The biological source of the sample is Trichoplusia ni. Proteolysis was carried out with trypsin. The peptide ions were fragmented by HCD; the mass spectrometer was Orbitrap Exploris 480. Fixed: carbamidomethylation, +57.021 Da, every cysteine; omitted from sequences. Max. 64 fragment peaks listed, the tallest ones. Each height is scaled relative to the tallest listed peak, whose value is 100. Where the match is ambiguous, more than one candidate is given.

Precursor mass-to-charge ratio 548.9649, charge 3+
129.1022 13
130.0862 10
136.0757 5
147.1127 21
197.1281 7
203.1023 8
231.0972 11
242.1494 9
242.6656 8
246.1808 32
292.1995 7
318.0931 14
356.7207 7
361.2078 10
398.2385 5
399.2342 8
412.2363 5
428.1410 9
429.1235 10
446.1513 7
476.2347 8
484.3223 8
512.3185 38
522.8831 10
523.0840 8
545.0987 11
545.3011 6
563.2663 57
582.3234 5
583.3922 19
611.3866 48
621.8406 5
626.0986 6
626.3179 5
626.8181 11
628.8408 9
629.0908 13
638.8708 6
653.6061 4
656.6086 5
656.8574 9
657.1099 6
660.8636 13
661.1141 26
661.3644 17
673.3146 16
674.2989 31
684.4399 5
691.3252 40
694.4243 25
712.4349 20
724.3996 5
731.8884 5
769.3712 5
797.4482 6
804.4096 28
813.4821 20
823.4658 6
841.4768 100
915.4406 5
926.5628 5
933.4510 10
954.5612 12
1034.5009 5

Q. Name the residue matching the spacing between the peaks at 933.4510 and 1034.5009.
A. Taking the difference yields 101.0499, in agreement with threonine (T), residue mass 101.0477.

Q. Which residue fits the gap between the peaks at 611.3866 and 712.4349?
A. A residue mass of 101.0477, that of threonine (T), matches the observed gap of 101.0483.

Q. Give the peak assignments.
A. 147.1127 (y1 +K); 246.1808 (y2 +V); 361.2078 (y3 +D); 476.2347 (y4 +D); 563.2663 (y5 +S); 691.3252 (y6 +Q); 804.4096 (y7 +L); 933.4510 (y8 +E); 1034.5009 (y9 +T); 399.2342 (b3 +LRE); 512.3185 (b4 +L); 611.3866 (b5 +V); 712.4349 (b6 +T); 356.7207 (b6(2+)); 841.4768 (b7 +E); 954.5612 (b8 +L); 129.1022 (y1-H2O); 130.0862 (y1-NH3); 673.3146 (y6-H2O); 674.2989 (y6-NH3); 915.4406 (y8-H2O); 694.4243 (b6-H2O); 823.4658 (b7-H2O); 412.2363 (b7-H2O(2+)); 484.3223 (a4); 583.3922 (a5); 684.4399 (a6); 813.4821 (a7); 926.5628 (a8); 203.1023 (int TE-CO); 231.0972 (int TE); 242.1494 (int LQ); 318.0931 (int SDD); 446.1513 (int QSDD)

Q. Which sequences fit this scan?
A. LRELVTELQSDDVK [99%]

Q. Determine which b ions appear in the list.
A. b3, b4, b5, b6, b7 and b8.